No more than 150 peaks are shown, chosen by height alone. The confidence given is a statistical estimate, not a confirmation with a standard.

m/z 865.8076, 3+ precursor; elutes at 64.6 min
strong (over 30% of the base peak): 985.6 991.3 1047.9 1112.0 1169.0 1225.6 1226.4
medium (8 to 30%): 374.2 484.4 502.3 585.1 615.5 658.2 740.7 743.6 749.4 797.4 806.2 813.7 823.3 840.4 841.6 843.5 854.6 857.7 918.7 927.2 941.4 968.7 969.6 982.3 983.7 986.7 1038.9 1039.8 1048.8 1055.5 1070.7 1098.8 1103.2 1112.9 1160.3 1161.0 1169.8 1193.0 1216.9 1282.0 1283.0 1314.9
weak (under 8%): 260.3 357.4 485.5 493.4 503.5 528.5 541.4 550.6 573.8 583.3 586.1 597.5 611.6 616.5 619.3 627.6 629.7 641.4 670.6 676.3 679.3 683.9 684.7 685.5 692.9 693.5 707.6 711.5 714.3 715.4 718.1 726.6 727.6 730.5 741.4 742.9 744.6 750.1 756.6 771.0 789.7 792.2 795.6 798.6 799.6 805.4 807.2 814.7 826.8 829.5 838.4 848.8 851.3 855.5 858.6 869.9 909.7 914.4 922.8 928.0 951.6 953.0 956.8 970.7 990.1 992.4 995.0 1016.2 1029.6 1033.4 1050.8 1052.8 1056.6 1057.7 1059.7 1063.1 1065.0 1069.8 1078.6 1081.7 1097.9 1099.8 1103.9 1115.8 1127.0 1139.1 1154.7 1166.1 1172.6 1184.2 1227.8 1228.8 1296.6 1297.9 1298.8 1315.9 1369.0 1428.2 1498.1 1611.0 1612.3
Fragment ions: 260.3 y2 +LK, 374.2 y3 +N, 502.3 y4 +Q, 615.5 y5 +L, 743.6 y6 +Q, 857.7 y7 +N, 985.6 y8 +Q, 1098.8 y9 +I, 1227.8 y10 +E, 1314.9 y11 +S, 658.2 y11^2, 541.4 b5, 670.6 b6 +E, 727.6 b7 +G, 798.6 b8 +A, 585.1 b11^2 +EQI, 1282.0 b12 +I, 1369.0 b13 +S, 749.4 b14^2 +E, 1611.0 b15 +I, 806.2 b15^2, 927.2 b17^2 +QN, 991.3 b18^2 +Q, 1047.9 b19^2 +L, 1112.0 b20^2 +Q, 1169.0 b21^2 +N, 1225.6 b22^2 +L, 484.4 y4-H2O, 840.4 y7-NH3, 968.7 y8-NH3, 740.7 b14-H2O^2, 982.3 b18-H2O^2, 503.5 y4 13C, 616.5 y5 13C, 744.6 y6 13C, 799.6 b8 13C, 858.6 y7 13C, 986.7 y8 13C, 1099.8 y9 13C, 1228.8 y10 13C, 1283.0 b12 13C, 1315.9 y11 13C
Best match: LVLSKEGAEQIISEIQNQLQNLK
Confidence: firm
Could also be: nothing close
Elemental formula: C113H195N31O38; Theoretical neutral mass: 2594.4279 Da; Precursor mass error: -10.4 ppm; Intensity explained: 50%; Cleavages seen: 16 of 22; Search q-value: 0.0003; From protein: Transition state regulatory protein AbrB (abrB, P08874); Location: 74-96; Protein's organism: Bacillus subtilis; Measured neutral mass: 2594.401 Da

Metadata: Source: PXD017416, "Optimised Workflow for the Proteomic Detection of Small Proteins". Species sampled: Bacillus subtilis subsp. subtilis str. 168. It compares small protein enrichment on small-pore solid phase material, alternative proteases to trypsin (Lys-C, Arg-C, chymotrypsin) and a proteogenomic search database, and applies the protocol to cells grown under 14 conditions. Experimental condition: strain: 168 trp+; material: cells (intracellular proteins); extract: Arg-C digest; method: LTQ Orbitrap Elite, CID. Protease for the digest: trypsin. The spectra were recorded with CID fragmentation. Low-resolution MS/MS; allow 0.5 m/z on fragment masses.